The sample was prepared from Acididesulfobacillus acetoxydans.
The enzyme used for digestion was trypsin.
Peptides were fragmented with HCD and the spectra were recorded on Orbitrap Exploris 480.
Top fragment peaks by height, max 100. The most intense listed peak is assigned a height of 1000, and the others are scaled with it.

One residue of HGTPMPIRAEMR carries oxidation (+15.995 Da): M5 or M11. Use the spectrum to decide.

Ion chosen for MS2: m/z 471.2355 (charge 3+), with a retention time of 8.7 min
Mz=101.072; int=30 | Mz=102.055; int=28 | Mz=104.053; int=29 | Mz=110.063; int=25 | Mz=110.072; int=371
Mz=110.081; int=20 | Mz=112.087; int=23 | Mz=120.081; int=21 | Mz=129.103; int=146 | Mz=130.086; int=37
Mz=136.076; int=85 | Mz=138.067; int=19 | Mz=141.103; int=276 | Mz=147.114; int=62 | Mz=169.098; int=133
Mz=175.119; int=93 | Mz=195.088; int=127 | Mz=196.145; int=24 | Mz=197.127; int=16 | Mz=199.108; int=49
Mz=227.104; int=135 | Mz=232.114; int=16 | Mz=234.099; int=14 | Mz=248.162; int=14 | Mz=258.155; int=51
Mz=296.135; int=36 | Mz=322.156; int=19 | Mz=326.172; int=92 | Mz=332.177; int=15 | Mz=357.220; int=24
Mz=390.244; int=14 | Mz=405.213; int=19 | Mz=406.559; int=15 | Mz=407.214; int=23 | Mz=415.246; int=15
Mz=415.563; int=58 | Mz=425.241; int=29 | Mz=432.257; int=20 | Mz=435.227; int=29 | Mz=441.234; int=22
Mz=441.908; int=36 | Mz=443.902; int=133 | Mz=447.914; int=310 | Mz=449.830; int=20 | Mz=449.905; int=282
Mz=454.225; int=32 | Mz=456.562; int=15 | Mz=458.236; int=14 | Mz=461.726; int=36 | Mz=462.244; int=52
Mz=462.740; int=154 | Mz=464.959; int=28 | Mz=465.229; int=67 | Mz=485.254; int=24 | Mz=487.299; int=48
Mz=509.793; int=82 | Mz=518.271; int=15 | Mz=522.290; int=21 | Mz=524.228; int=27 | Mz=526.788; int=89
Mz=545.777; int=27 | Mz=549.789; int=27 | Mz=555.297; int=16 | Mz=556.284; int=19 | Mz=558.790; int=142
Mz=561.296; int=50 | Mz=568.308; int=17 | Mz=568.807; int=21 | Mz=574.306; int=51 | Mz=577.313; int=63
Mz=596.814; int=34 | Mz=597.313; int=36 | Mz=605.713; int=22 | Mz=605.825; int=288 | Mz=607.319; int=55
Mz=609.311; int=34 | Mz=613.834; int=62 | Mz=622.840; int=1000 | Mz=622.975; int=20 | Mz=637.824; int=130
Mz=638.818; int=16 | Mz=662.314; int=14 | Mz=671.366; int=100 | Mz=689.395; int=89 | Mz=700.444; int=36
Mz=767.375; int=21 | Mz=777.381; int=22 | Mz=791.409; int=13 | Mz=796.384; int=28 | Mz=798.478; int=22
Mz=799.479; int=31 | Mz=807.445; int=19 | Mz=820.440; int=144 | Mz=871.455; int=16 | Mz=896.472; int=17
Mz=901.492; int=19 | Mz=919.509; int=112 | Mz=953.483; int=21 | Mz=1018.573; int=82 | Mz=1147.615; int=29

The residue carrying it is M11: HGTPMPIRAEM[Oxidation]R. A modification at M11 accounts for y(2) at 322.156, b(5) at 524.228 and b(10)²⁺ at 545.777, whereas one at M5 does not.

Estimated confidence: probable, 90%
Marked peaks: 175.119 y(1) | 322.156 y(2) | 791.409 y(6) | 558.790 y(9)²⁺ | 609.311 y(10)²⁺ | 637.824 y(11)²⁺ | 195.088 b(2) | 296.135 b(3) | 524.228 b(5) | 545.777 b(10)²⁺ | 258.155 y(2)-CH4SO | 458.236 y(4)-CH4SO | 871.455 y(7)-NH3 | 526.788 y(9)-CH4SO²⁺ | 549.789 y(9)-H2O²⁺ | 577.313 y(10)-CH4SO²⁺ | 605.825 y(11)-CH4SO²⁺ | 449.905 parent-CH4SO³⁺ | 465.229 parent-H2O³⁺ | 102.055 Imm-E | 104.053 Imm-M | 110.072 Imm-H | 112.087 Imm-R-NH3